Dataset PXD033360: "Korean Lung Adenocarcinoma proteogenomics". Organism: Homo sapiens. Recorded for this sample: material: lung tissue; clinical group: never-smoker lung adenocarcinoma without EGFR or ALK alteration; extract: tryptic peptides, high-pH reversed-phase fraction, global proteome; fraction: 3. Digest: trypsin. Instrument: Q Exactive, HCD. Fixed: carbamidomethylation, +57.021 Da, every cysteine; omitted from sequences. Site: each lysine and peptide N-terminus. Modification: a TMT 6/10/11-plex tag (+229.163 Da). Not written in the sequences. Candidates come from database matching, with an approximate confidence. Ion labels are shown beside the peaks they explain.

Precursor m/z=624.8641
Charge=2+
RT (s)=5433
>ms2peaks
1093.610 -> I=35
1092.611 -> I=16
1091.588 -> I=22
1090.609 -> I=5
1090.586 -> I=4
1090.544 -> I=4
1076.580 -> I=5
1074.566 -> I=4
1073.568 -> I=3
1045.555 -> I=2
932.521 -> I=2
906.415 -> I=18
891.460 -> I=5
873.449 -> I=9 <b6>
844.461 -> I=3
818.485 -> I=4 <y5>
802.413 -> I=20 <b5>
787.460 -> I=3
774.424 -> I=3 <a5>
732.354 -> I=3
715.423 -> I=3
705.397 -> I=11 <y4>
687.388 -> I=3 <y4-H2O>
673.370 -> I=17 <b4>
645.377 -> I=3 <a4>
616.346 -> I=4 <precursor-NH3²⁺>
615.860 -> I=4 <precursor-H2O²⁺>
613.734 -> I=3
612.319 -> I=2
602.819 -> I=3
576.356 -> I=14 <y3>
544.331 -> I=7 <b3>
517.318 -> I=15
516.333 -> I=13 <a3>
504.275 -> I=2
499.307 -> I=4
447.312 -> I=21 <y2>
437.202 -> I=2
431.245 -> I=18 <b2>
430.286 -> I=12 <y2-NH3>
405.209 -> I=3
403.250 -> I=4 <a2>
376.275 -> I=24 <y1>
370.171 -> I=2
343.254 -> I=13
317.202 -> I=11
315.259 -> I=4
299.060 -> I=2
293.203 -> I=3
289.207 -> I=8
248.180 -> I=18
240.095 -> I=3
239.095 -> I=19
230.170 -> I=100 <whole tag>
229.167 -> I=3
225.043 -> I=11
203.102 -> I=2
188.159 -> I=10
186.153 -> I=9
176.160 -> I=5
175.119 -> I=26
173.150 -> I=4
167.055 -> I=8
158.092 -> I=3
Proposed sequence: NSLEEAK
Assignment confidence: leaning
Lower-ranked matches: SNLEEAK [doubtful]
Neutral mass: 1247.714 Da